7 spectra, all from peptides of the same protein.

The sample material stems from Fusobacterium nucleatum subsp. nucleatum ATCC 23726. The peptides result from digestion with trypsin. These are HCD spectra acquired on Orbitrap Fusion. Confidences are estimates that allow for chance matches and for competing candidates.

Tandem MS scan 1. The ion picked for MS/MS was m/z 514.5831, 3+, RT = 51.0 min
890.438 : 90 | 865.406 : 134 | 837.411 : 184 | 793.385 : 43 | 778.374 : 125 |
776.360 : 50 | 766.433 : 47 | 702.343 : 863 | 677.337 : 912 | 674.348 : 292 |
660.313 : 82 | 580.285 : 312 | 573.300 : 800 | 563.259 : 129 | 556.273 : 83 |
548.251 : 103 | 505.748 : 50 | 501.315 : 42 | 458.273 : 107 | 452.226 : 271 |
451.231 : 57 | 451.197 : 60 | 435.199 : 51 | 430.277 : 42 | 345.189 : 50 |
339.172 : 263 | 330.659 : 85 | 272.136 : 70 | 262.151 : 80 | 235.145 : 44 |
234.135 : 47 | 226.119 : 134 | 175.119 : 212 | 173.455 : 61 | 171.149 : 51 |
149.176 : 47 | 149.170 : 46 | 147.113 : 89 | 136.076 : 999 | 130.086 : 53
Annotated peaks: Imm-Y 136.076; y1 175.119; int. PQ 226.119; y2-NH3 272.136; y5-NH3²⁺ 330.659; y5²⁺ 339.172; b3 345.189; a4 430.277; y3-NH3 435.199; y3 452.226; b4 458.273; b5-NH3 556.273; y4-NH3 563.259; b5 573.300; y4 580.285; y5-NH3 660.313; a6 674.348; y5 677.337; b6 702.343; a7 837.411; b7 865.406
Shortlist:
#1 RTSLDEYPQYNR, 0.99

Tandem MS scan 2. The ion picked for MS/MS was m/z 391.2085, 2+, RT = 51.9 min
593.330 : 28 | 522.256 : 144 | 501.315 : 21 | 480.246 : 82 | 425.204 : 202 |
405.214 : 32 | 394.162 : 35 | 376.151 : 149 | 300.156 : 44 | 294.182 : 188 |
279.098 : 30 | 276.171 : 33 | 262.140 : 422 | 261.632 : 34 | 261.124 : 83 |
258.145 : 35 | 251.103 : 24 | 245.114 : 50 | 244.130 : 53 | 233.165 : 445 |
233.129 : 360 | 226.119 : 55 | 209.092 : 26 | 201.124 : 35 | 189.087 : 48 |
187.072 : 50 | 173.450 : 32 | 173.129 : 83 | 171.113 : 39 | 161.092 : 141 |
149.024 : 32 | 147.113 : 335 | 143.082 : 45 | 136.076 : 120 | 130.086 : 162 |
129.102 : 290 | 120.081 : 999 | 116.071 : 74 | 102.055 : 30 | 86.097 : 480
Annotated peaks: Imm-L/I 86.097; Imm-E 102.055; Imm-F 120.081; y1-H2O 129.102; y1-NH3 130.086; y1 147.113; a2 161.092; int. LG 171.113; int. SL-CO 173.129; int. GE 187.072; b2 189.087; int. SL 201.124; int. SLG 258.145; y2-H2O 276.171; y2 294.182; int. LGE 300.156; y3-H2O 405.214; y4 480.246; y5 593.330
Shortlist:
#1 TSLGEFK, 0.99

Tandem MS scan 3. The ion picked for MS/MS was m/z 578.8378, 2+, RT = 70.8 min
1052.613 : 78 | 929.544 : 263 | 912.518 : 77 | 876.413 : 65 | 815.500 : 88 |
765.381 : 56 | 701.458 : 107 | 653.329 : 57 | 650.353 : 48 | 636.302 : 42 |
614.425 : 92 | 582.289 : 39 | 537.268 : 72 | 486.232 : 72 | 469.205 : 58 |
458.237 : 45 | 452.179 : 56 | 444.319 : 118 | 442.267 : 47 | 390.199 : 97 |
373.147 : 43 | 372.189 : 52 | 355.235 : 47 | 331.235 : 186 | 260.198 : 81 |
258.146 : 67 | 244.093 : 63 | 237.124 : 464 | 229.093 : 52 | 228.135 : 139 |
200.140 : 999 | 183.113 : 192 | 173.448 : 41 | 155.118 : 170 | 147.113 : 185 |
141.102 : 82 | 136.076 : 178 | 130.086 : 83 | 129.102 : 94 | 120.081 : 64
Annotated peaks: y1-H2O 129.102; y1-NH3 130.086; y1 147.113; a2 200.140; b2 228.135; int. NN 229.093; int. SGL 258.146; y2 260.198; y3 331.235; int. GLIA 355.235; int. NSGL 372.189; int. NNSG 373.147; y4 444.319; y6 614.425; y7 701.458; y8 815.500; y9-NH3 912.518; y9 929.544
Shortlist:
#1 NINNSGLIAIK, 0.99
Probable co-eluting peptide: TYQDLFNEK [z=2] - y3 390.199; y4 537.268; y5 650.353; y6 765.381

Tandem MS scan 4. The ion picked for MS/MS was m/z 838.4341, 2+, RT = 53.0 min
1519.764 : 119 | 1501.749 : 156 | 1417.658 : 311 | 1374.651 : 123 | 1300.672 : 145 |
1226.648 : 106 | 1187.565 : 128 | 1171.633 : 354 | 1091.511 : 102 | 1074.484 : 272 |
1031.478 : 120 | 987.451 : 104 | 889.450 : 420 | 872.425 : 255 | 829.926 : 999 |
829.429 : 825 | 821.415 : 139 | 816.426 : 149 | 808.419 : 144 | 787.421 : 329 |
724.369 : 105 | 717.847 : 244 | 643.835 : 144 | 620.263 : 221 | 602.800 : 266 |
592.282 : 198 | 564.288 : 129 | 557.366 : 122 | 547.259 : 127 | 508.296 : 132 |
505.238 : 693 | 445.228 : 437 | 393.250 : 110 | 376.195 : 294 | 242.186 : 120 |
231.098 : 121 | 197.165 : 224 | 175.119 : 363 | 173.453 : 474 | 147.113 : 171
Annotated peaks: y1 175.119; int. TE 231.098; b2 242.186; y3 376.195; y7²⁺ 445.228; y4 505.238; y10²⁺ 602.800; y5 620.263; y12²⁺ 717.847; b7 787.421; prec-H2O²⁺ 829.429; prec-NH3²⁺ 829.926; y7-NH3 872.425; y7 889.450; y8-NH3 987.451; y9-NH3 1074.484; y9 1091.511; b10 1171.633; y10-NH3 1187.565; b11 1300.672; y12-NH3 1417.658; b13 1501.749
Shortlist:
#1 KITEISDLRDESNR, 0.99

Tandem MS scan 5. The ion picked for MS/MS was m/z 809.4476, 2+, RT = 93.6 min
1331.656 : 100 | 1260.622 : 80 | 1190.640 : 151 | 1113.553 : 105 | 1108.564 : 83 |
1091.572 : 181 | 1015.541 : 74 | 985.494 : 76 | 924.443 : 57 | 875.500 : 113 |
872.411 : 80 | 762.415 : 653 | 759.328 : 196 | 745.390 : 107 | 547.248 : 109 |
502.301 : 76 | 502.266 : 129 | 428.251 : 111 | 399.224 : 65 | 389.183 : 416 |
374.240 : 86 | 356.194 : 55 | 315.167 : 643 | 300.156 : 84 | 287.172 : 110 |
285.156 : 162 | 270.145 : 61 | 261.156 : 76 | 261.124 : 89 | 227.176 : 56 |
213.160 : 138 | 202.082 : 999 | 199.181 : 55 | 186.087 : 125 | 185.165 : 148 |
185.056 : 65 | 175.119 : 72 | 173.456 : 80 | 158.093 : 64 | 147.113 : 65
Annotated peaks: y1 147.113; b2-NH3 185.056; int. IV-CO 185.165; int. II-CO 199.181; b2 202.082; int. IV 213.160; int. II 227.176; int. PY 261.124; y2 261.156; a3 287.172; b3 315.167; y3 374.240; int. PYQ 389.183; b4 428.251; int. IPYQ 502.266; y4 502.301; y6-NH3 745.390; y6 762.415; y7 875.500; y9 1091.572; y10 1190.640
Shortlist:
#1 SNIIVSEIPYQLNK, 0.99
Probable co-eluting peptide: NAVAFGALLPDQEDR [z=2] - y1 175.119; b2 186.087; b3 285.156; b4 356.194; y4 547.248; y6 759.328; y7 872.411; y8 985.494; y10 1113.553; y11 1260.622; y12 1331.656

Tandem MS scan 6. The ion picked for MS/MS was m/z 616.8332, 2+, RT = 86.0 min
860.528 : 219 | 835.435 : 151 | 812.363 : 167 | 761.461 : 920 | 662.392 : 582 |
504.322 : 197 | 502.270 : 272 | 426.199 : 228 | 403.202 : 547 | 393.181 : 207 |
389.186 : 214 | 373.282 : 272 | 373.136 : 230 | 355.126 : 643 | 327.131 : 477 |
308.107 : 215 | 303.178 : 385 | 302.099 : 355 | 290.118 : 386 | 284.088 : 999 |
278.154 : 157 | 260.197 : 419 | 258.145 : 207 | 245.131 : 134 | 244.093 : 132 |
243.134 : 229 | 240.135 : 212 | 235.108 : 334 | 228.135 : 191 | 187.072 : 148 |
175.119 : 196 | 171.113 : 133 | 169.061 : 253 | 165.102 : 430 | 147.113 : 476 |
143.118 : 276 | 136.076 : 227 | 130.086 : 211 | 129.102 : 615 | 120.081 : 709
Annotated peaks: y1-H2O 129.102; y1-NH3 130.086; int. AV-CO 143.118; y1 147.113; b2-H2O 169.061; int. AV 171.113; b2 187.072; int. VSA-H2O 240.135; int. GDA 244.093; int. ML 245.131; int. VSA 258.145; y2 260.197; b3-H2O 284.088; int. SAM 290.118; b3 302.099; b4-H2O 355.126; b4 373.136; y3 373.282; int. VSAM 389.186; int. SAML 403.202; y4 504.322; y6 662.392; y7 761.461; y8 860.528
Shortlist:
#1 EGDAVVSAMLIK, 0.99

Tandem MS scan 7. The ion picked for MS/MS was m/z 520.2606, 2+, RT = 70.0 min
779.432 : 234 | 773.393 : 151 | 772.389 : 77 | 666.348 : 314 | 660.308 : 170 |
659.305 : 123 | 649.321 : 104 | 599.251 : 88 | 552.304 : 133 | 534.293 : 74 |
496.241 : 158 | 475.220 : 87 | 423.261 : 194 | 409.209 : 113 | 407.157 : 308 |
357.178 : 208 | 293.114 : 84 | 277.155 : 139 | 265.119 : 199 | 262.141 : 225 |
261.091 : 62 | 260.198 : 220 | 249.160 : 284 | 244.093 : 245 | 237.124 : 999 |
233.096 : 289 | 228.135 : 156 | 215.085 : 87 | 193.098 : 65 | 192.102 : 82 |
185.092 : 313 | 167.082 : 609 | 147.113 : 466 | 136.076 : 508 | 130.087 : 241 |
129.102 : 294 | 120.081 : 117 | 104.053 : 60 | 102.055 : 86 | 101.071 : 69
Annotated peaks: a1 102.055; Imm-M 104.053; y1-H2O 129.102; y1-NH3 130.087; Imm-Y 136.076; y1 147.113; a2 233.096; y2 260.198; b2 261.091; int. LNE 357.178; int. NEY 407.157; y3 423.261; y4-H2O 534.293; y4 552.304; b5-H2O 599.251; y5-NH3 649.321; y5 666.348; y6 779.432
Shortlist:
#1 EMLNEYIK, 0.99

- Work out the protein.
  DNA gyrase subunit A (gyrA, D5RE79).

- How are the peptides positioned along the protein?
  SNIIVSEIPYQLNK (252-265), KITEISDLRDESNR (280-293), EMLNEYIK (344-351), TSLGEFK (619-625), NINNSGLIAIK (626-636), EGDAVVSAMLIK (691-702), RTSLDEYPQYNR (719-730).

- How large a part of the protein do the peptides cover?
  Out of 811 residues, 78; that is 10%.